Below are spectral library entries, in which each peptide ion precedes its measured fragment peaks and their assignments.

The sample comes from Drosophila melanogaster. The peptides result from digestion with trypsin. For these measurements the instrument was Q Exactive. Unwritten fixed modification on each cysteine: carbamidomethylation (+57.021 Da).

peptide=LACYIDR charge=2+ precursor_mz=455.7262
70.066:7.9
72.081:12.3
74.061:1.7
84.045:1.2
84.081:12.9
85.011:1.1
86.097:100.0 (Imm-L/I)
102.055:1.6
110.071:3.4
116.071:3.7
120.081:3.6
129.102:20.4
130.087:5.9
133.043:15.8 (Imm-C(cam))
136.076:31.0 (Imm-Y)
143.081:1.2
143.118:7.5
147.113:9.4
157.133:27.1 (a2)
158.092:1.3 (y1-NH3)
160.042:1.1
161.092:1.3
171.113:1.2
173.129:1.3
175.119:17.8 (y1)
185.129:12.3 (b2)
189.087:1.5
207.113:1.5
210.024:1.3
213.087:1.3
226.119:1.3
226.155:5.9
232.075:1.2 (internal AC)
233.092:3.5
244.165:66.9
251.103:5.1
260.197:1.3
261.155:2.9
273.120:4.7 (y2-NH3)
279.098:4.7
289.188:1.3
290.145:4.1 (y2)
296.107:6.1 (internal CY-CO)
324.101:2.9 (internal CY)
345.158:3.2 (b3)
347.227:1.2
354.660:1.2 (y5-H2O++)
363.667:5.3 (y5++)
386.205:1.3 (y3-NH3)
403.230:11.5 (y3)
447.259:1.2
532.309:5.9
566.294:15.5 (y4)
631.376:4.8
721.407:1.1
726.322:17.0 (y5)
740.336:1.1
746.401:3.5
796.379:2.5
797.365:10.4 (y6)
Confidence: 0.99

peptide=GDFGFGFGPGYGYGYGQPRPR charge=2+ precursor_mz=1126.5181
175.118:3.0 (y1)
186.075:1.7
204.086:2.2
210.024:2.2
272.170:9.5 (y2)
377.144:4.0 (b4)
409.185:1.4 (internal FGFG)
479.189:2.0
496.218:1.7 (a5)
508.297:7.0 (y4-NH3)
524.212:2.2 (b5)
525.324:5.3 (y4)
563.222:1.9 (b6-H2O)
581.233:2.8 (b6)
693.379:3.3 (y6-NH3)
700.306:1.5 (a7)
710.291:1.8 (b7-H2O)
710.406:1.5 (y6)
725.842:2.6 (y13-NH3++)
728.299:2.3 (b7)
734.357:6.3 (y13++)
754.355:2.2 (y14-NH3++)
762.869:6.3 (y14++)
767.312:2.1 (b8-H2O)
785.327:1.9 (b8)
836.401:3.2 (y15++)
856.428:2.5
864.913:5.6 (y16++)
913.462:5.2 (y8-NH3)
930.486:3.2 (y8)
938.446:3.1 (y17++)
966.956:3.2 (y18++)
1031.491:2.8
1031.987:5.1 (y19-NH3++)
1040.494:100.0 (y19++)
1076.531:2.5 (y9-NH3)
1087.004:2.7
1087.499:4.2
1090.520:1.7
1093.552:1.5 (y9)
1105.518:2.1
1109.007:1.8
1117.515:8.3 (p-H2O++)
1118.012:15.6 (p-NH3++)
1133.542:9.6 (y10-NH3)
1150.571:3.8 (y10)
1296.614:2.6 (y11-NH3)
1353.617:2.2 (y12-NH3)
1450.680:9.3 (y13-NH3)
1452.667:1.6
1464.692:1.7
1467.707:3.2 (y13)
1482.723:1.6
1507.703:13.1 (y14-NH3)
1524.730:3.8 (y14)
1654.770:2.4 (y15-NH3)
1711.792:3.9 (y16-NH3)
1728.773:2.3
1729.802:1.4
1737.809:2.1
1980.867:2.4 (b19)
1981.845:3.4
1982.805:1.5
2095.937:3.7
Confidence: 0.99

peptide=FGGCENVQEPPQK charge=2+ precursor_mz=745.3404
110.072:6.0
120.081:13.7 (Imm-F)
129.103:13.4 (y1-H2O)
130.086:3.4 (y1-NH3)
133.043:19.3 (Imm-C(cam))
147.113:5.8 (y1)
175.120:13.3
178.053:13.1
210.025:30.7
215.139:5.2
226.118:5.3 (internal PQ)
243.135:3.8
262.119:3.8 (b3)
341.182:5.5
372.224:12.4 (y3)
469.277:100.0 (y4)
580.307:4.3 (y5-H2O)
598.324:4.1 (y5)
617.228:4.3
646.345:4.4
648.214:3.9 (b6-NH3)
709.344:4.1 (y6-NH3)
726.376:13.9 (y6)
727.367:5.1
735.863:25.3
736.855:5.6
764.314:4.2 (b7)
825.444:10.6 (y7)
939.487:5.5 (y8)
1004.382:4.1 (b9-NH3)
1068.530:13.6 (y9)
1086.520:23.3
1087.506:7.0
Confidence: 0.99

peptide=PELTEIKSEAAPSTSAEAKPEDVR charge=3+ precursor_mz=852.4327
176.019:6.3
178.053:32.8
201.123:11.5
210.025:66.1
227.102:23.1 (b2)
260.040:5.6
274.187:100.0 (y2)
340.187:20.2 (b3)
371.995:5.6
570.278:25.7 (b5)
615.310:46.6 (y5)
615.849:7.0
683.362:23.6 (b6)
693.849:34.8 (y13++)
743.410:16.3 (y6)
777.074:7.4 (y22+++)
814.444:22.2 (y7)
843.356:8.4
872.923:7.8 (y17++)
936.969:23.0 (y18++)
943.494:18.0 (y8)
974.479:7.6
1014.526:8.9 (y9)
1025.540:21.4
1063.016:8.4
1098.577:7.0 (b10)
1101.551:11.3 (y10)
1112.545:10.0
1113.516:19.1
1141.554:33.1 (b22++)
1169.603:40.3 (b11)
1202.605:8.0 (y11)
1386.689:22.5 (y13)
Confidence: 0.99